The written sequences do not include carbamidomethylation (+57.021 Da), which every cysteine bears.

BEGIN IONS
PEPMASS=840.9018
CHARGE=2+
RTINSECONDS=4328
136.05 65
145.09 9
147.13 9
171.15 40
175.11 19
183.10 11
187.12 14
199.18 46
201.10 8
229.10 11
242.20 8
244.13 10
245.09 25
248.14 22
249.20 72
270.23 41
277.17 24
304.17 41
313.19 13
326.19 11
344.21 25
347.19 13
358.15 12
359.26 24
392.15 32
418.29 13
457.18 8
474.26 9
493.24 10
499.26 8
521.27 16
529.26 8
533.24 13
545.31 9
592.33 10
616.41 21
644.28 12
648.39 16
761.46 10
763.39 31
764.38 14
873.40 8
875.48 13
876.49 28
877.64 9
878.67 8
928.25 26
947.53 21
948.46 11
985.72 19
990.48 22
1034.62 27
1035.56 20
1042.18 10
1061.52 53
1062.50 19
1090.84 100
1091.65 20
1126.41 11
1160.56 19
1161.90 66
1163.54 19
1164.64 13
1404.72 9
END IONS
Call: YLDEVADNLDDAVTK
Estimated probability: 99%
Close rivals: none in contention
Monoisotopic mass: 1679.7890 Da; Precursor mass error: +0.0 ppm; Bond coverage: 13 of 14; Precursor neutral mass: 1679.789 Da
Fragment annotation:
ion	m/z
y(1)	147.13
y(2)	248.14
a(2)	249.20
b(2)	277.17
y(3)	347.19
b(3)	392.15
y(4)	418.29
a(4)	493.24
b(4)	521.27
y(5)	533.24
a(5)	592.33
y(6)	648.39
y(7)	761.46
y(8)	875.48
y(9)	990.48
y(10)	1061.52
y(10) isotope	1062.50
y(11)	1160.56
y(13)	1404.72

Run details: The sample was obtained from Mycolicibacterium smegmatis. Recorded for this sample: material: whole cells; medium: Middlebrook 7H9; time: mid-exponential phase (OD600 0.8); genotype: nagA deletion mutant. Proteolysis: trypsin. Instrument: Orbitrap Fusion. Fragment masses are of low resolution, good to about 0.5 m/z.